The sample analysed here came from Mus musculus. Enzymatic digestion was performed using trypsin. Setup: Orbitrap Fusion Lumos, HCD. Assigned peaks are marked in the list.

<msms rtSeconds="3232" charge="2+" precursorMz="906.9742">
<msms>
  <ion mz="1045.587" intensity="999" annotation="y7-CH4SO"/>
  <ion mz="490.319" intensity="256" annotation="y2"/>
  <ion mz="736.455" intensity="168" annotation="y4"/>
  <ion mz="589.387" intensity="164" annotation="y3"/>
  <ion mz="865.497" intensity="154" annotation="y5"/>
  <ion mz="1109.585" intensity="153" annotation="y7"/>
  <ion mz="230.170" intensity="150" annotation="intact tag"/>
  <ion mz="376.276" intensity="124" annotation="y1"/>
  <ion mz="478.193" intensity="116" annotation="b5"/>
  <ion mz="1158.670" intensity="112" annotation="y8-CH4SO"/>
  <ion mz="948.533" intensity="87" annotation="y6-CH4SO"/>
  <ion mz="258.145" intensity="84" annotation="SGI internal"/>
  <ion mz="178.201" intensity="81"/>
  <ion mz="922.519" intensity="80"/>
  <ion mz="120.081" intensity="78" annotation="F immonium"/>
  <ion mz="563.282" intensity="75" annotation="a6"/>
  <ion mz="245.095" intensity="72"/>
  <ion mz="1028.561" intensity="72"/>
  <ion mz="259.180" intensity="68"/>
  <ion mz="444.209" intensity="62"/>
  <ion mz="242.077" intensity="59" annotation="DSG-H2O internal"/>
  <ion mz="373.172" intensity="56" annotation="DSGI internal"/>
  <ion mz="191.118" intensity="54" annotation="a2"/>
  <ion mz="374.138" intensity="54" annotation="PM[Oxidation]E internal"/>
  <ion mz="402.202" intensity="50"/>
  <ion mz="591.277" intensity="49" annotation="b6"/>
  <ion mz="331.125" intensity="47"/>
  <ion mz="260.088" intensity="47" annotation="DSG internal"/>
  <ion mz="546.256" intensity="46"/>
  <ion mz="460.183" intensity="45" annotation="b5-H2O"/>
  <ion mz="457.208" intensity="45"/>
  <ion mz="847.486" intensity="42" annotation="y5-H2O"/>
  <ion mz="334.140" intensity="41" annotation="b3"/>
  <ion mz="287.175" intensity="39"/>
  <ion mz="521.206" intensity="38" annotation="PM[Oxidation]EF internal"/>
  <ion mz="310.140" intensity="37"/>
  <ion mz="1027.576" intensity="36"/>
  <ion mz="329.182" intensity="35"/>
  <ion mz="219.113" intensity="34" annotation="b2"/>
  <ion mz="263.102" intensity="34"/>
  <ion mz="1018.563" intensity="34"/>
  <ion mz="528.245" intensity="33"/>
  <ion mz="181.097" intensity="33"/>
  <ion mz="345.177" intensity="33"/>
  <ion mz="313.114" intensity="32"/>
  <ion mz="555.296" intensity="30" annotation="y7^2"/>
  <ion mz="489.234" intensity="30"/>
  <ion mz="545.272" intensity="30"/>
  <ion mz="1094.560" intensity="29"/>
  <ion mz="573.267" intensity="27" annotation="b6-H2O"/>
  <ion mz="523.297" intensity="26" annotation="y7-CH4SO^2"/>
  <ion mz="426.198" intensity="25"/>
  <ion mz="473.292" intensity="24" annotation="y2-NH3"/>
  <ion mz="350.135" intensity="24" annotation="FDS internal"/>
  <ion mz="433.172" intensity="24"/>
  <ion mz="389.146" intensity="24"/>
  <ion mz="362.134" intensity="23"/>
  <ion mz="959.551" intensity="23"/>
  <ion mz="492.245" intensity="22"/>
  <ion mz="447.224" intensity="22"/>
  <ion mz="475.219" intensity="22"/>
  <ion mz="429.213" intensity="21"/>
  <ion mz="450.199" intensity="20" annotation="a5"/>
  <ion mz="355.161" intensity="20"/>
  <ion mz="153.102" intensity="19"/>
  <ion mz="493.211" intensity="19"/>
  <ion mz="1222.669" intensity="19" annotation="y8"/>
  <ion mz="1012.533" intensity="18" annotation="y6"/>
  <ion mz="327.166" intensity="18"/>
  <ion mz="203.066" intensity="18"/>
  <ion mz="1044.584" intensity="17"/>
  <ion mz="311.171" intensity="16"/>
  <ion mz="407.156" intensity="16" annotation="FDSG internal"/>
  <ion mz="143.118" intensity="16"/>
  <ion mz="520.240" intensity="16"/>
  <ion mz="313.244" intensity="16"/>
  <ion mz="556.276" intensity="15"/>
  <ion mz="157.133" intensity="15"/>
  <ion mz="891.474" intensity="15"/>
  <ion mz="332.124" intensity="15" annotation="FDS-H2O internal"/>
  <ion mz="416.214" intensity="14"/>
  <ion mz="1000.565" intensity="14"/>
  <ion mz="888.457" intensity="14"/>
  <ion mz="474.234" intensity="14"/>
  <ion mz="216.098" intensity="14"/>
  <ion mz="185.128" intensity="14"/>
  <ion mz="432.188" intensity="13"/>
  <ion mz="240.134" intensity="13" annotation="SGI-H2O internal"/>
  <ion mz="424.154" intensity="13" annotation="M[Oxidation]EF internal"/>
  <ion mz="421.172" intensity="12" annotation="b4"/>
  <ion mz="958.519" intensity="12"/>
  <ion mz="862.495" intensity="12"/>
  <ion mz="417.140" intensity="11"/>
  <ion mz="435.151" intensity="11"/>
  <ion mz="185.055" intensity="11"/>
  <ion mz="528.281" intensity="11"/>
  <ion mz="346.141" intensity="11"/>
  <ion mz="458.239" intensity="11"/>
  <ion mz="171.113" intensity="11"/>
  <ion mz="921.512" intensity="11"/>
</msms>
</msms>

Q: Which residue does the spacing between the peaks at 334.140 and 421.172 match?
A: The spacing comes out at 87.032. That corresponds to serine (S), residue mass 87.032.

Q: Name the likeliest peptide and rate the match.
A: AFDSGIIPM[Oxidation]EFVNK[TMT6plex]
Conf.: almost certain